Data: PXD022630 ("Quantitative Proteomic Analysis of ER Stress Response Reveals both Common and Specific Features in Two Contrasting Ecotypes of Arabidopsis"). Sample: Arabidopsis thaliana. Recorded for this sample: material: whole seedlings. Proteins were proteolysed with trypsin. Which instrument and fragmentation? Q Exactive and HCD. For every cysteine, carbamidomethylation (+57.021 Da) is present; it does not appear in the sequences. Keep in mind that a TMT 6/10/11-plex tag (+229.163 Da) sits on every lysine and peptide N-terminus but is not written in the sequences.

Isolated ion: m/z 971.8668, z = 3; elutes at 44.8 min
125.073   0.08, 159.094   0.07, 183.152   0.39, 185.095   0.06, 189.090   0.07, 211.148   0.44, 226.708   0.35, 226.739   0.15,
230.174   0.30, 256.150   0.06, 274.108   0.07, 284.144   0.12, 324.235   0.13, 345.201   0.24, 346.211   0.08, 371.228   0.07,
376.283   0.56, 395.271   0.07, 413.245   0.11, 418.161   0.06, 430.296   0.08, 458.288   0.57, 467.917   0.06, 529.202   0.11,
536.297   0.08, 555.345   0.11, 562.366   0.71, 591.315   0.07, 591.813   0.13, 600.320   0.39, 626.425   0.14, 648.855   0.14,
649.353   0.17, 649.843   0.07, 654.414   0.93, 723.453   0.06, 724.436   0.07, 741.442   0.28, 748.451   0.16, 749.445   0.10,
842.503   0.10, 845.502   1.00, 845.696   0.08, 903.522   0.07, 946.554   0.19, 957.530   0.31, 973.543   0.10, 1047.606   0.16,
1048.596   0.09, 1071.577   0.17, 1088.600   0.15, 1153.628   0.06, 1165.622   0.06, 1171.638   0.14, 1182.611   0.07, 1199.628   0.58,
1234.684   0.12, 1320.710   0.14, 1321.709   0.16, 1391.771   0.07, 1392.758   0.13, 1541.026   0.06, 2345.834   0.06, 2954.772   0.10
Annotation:
y1 +K	376.283
y2 +W	562.366
y3 +W	748.451
y4 +P	845.502
y5 +T	946.554
y6 +T	1047.606
y9 +SGE	1320.710
b1 +D	345.201
b2 +L	458.288
b3 +P	555.345
b4 +V	654.414
b5 +S	741.442
b6 +T	842.503
b7 +D	957.530
b8 +N	1071.577
b9 +Q	1199.628
y19-NH3^2	1171.638
b9-NH3	1182.611
b11-NH3	1392.758
a2	430.296
a4	626.425
internal-LP-CO	183.152
internal-ST	189.090
internal-LP	211.148
internal-PW-CO	256.150
internal-SGE	274.108
internal-PW	284.144
internal-PLL	324.235
internal-PLLA	395.271
internal-STDN	418.161
immonium W	159.094
cleaved tag	230.174
b1 isotope	346.211
y3 isotope	749.445
y6 isotope	1048.596
y9 isotope	1321.709
Best match: DLPVSTDNQPLLASGETTPWWK
Match confidence: secure, 99%
Other contenders: nothing close
Modifications: only the fixed ones
Formula: C127[13C]8H207N29[15N]2O40
Mass error: +15.8 ppm
Intensity explained: 75%
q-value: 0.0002
Protein: Uncharacterized protein (AXX17_At2g27050, A0A178VZE3)
Protein positions: 130-151
Organism: Arabidopsis thaliana
Observed mass: 2912.579 Da